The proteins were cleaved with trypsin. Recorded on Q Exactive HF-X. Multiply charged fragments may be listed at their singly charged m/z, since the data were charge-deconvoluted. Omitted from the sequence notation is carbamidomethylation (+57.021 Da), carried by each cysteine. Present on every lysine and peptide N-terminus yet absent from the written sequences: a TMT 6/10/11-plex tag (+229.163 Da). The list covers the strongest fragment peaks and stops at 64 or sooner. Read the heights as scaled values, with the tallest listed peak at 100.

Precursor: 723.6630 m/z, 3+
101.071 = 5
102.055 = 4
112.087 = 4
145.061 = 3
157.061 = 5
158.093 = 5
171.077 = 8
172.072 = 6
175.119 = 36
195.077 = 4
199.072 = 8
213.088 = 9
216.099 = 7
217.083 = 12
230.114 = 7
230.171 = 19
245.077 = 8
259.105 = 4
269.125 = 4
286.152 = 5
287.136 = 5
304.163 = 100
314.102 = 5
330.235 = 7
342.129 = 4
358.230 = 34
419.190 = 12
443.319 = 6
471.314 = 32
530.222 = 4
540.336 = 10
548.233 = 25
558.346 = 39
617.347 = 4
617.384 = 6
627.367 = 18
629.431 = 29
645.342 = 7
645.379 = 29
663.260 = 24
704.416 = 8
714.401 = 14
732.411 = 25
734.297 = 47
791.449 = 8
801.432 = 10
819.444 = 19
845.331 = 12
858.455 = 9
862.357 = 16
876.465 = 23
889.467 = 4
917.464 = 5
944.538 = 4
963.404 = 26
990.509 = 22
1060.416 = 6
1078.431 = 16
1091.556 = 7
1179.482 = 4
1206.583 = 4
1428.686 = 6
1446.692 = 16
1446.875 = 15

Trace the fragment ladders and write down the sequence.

The precursor sits at m/z 723.6630 with charge 3+, so the neutral mass is 2167.967 Da.

y ions: C-terminus first, starting mass water plus a proton (19.018):
y1 175.119: +156.101 = R
y2 304.163: +129.044 = E
y3 419.190: +115.027 = D
y4 548.233: +129.043 = E
y5 663.260: +115.027 = D
y6 734.297: +71.037 = A
y7 862.357: +128.060 = Q
y8 963.404: +101.047 = T
y9 1078.431: +115.027 = D
y10 1179.482: +101.051 = T
Last y ion to whole peptide (MH+): 989.49 = unidentified residues

Start at 1.007 (a proton) and follow the b series from the N-terminus:
b1 358.230: +357.223 = Q with the terminal +229.16
b2 471.314: +113.084 = L/I
b3 558.346: +87.032 = S
b4 645.379: +87.033 = S
b5 732.411: +87.032 = S
b6 819.444: +87.033 = S
b7 876.465: +57.021 = G
b8 990.509: +114.044 = N
b9 1091.556: +101.047 = T
b10 1206.583: +115.027 = D

Peptide matched to the spectrum: QLSSSSGNTDTQADEDER, computed mass 2167.967 Da. Telling L from I takes more than these masses.

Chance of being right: 99%
Fragment matches:
  175.119 y1
  304.163 y2
  419.190 y3
  548.233 y4
  663.260 y5
  734.297 y6
  862.357 y7
  963.404 y8
  1078.431 y9
  1179.482 y10
  358.230 b1
  471.314 b2
  558.346 b3
  645.379 b4
  732.411 b5
  819.444 b6
  876.465 b7
  990.509 b8
  1091.556 b9
  1206.583 b10
  158.093 y1-17
  286.152 y2-18
  287.136 y2-17
  530.222 y4-18
  845.331 y7-17
  1060.416 y9-18
  540.336 b3-18
  627.367 b4-18
  714.401 b5-18
  801.432 b6-18
  858.455 b7-18
  330.235 a1
  443.319 a2
  617.384 a4
  704.416 a5
  791.449 a6
  145.061 int. SG
  172.072 int. GN
  199.072 int. TD-18
  216.099 int. NT
  217.083 int. TD
  230.114 int. TQ
  245.077 int. DE
  259.105 int. SGN
  101.071 imm. Q
  102.055 imm. E
  112.087 imm. R-17
  230.171 intact tag